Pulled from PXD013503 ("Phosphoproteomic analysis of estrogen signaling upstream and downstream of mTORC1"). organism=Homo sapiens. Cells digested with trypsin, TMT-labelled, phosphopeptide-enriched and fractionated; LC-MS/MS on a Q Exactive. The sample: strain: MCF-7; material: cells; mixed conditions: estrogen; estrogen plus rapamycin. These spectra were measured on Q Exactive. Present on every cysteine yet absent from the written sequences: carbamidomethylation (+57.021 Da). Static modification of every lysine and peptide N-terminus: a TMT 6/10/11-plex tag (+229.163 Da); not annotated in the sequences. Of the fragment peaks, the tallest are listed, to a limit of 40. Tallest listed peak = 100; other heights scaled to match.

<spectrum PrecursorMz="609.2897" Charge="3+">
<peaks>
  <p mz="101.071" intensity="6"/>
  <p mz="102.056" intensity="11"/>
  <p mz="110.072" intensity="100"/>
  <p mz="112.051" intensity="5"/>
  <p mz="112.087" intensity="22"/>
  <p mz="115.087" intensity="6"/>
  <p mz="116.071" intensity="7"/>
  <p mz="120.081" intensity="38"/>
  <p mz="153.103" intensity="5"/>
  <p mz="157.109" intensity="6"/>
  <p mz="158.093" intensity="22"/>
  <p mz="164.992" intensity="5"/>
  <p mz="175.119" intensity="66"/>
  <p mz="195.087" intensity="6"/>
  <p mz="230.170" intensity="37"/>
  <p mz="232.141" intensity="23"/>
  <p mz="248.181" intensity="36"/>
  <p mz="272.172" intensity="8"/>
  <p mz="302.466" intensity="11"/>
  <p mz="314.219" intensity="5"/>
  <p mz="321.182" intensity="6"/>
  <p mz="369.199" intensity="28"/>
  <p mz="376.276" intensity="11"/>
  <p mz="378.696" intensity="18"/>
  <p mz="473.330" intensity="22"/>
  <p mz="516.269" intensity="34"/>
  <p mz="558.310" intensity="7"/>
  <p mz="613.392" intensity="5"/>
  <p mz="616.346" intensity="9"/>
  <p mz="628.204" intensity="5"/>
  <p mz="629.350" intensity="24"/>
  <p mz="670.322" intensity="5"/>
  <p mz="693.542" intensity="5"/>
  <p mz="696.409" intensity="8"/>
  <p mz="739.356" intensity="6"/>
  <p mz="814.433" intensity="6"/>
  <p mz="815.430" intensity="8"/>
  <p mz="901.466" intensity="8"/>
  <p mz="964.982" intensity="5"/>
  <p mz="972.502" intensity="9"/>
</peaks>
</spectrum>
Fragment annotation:
Imm-Q: 101.071
Imm-E: 102.056
Imm-H: 110.072
Imm-R-NH3: 112.087
Imm-F: 120.081
y1-H2O: 157.109
y1-NH3: 158.093
y1: 175.119
internal HG: 195.087
tag ion: 230.170
y2: 232.141
b4-H3PO4++: 321.182
y3: 369.199
b5-H3PO4++: 378.696
y4: 516.269
y5: 629.350
y7: 814.433
y8: 901.466
y9: 972.502
Candidates:
#1 ERGS(+79.97)DASGQLFHGR [confident]
Modifications: phosphorylation on S4
Elemental formula: C70[13C]4H118N24[15N]O27P
Theoretical neutral mass: 1824.8471 Da
Intensity explained: 72%
Backbone bonds with an ion: 8 of 13
Source protein: 1-phosphatidylinositol 4,5-bisphosphate phosphodiesterase gamma-1 (PLCG1, P19174)
Protein positions: 1230-1243
Taxon: Homo sapiens